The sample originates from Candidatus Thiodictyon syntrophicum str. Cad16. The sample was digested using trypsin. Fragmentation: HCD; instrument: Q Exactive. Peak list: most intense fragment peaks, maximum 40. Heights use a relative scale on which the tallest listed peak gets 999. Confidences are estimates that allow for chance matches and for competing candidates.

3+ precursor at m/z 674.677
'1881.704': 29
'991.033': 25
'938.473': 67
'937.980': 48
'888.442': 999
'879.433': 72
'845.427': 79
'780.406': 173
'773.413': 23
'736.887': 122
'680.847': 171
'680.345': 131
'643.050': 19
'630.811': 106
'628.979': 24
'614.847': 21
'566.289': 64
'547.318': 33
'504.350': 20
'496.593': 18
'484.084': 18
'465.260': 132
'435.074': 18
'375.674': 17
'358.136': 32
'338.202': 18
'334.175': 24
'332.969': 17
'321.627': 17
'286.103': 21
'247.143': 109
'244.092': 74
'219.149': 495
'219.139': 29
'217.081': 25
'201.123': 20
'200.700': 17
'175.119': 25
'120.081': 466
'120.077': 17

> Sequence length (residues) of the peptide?
Length: 18 residues.

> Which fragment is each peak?
175.119 (y1), 547.318 (y5), 773.413 (y7), 465.260 (y8^2), 566.289 (y10^2), 630.811 (y11^2), 680.345 (y12^2), 736.887 (y13^2), 780.406 (y14^2), 888.442 (y16^2), 937.980 (y17^2), 247.143 (b2), 334.175 (b3), 879.433 (y16-H2O^2), 219.149 (a2), 201.123 (int. SL), 217.081 (int. SE), 120.081 (imm(F)), 680.847 (y12^2 isotope)

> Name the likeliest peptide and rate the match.
- FVSESLVESDRPELTSAR | secure

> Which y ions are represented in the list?
y1, y5, y7, y8, y10, y11, y12, y13, y14, y16 and y17.

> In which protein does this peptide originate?
Electron transfer flavoprotein subunit alpha (THSYN_06235, A0A2K8U4S9), residues 178 to 195.

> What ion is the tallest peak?
Peak at m/z 888.442, assigned y16^2: the last 16 residues (SESLVESDRPELTSAR), charge 2+.